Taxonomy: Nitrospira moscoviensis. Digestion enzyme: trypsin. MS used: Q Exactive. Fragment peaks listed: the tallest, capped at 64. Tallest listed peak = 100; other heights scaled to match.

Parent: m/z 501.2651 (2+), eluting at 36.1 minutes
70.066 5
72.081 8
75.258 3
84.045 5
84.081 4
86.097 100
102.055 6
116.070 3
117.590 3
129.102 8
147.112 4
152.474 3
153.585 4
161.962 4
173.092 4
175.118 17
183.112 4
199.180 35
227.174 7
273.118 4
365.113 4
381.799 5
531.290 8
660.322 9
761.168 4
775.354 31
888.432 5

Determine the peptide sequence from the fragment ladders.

The precursor ion (m/z 501.2651, charge 2+) has a neutral mass of 1000.516 Da.

For the y series, read from the C-terminus and start from water plus a proton (19.018):
y1 175.118: +156.100 = R
y(n) 531.290: +356.172 = an unassigned stretch
y(n) 660.322: +129.032 = E
y(n) 775.354: +115.032 = D
y(n) 888.432: +113.078 = L/I
The gap from the last y ion to the whole peptide (MH+) is 113.09, which corresponds to L/I

Together the steps give LLDE<356.172>R, with each open stretch written as its mass. Read L as L or I.

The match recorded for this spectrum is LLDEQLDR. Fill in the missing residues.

356.172 = QLD (calculated 356.170)
Whole peptide: calculated 1000.519 Da, measured 1000.516.

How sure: 99%
Fragment matches: 84.045 is E-H2O immonium, 86.097 is L/I immonium, 102.055 is E immonium, 175.118 is y1+, 199.180 is a2+, 227.174 is b2+, 273.118 is y2-NH3+, 531.290 is y4+, 660.322 is y5+, 775.354 is y6+, 888.432 is y7+